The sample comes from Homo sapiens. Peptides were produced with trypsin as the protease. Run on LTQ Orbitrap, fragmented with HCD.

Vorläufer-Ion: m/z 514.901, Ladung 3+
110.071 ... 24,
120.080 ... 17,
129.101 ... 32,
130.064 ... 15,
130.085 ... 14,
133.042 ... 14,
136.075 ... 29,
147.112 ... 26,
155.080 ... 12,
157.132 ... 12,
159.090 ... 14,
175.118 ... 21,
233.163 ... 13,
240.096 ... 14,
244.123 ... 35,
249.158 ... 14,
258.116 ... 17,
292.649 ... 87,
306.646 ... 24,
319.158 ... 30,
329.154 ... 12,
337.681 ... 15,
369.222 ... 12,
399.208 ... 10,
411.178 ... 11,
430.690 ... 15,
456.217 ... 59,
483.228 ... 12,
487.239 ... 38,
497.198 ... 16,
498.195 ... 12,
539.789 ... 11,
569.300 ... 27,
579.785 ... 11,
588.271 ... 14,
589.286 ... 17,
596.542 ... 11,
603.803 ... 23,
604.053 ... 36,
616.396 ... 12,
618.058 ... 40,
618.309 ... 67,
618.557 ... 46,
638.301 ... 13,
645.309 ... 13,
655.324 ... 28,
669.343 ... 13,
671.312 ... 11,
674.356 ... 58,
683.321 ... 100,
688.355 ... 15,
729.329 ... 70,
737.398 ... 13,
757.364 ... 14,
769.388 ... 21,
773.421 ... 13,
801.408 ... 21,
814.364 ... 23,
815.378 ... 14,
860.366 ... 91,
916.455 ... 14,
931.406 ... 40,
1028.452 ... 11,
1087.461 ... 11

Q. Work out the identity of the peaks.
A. immonium H = 110.071; y1-H2O = 129.101; y1-NH3 = 130.085; immonium C(cam) = 133.042; y1 = 147.112; immonium W = 159.090; b5(2+) = 306.646; y3 = 319.158; b3 = 329.154; int C[+57.0215]IH = 411.178; y7(2+) = 430.690; y4 = 456.217; y5 = 569.300; a6 = 655.324; b6 = 683.321; y6 = 729.329; b7 = 814.364; y7 = 860.366; y8 = 931.406; y9 = 1028.452

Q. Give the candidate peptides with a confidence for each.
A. RDGWPAMC[+57.0215]IHGDK
Posterior probability: 0.99
Alternatives: n/a

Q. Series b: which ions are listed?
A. b3, b5, b6 and b7.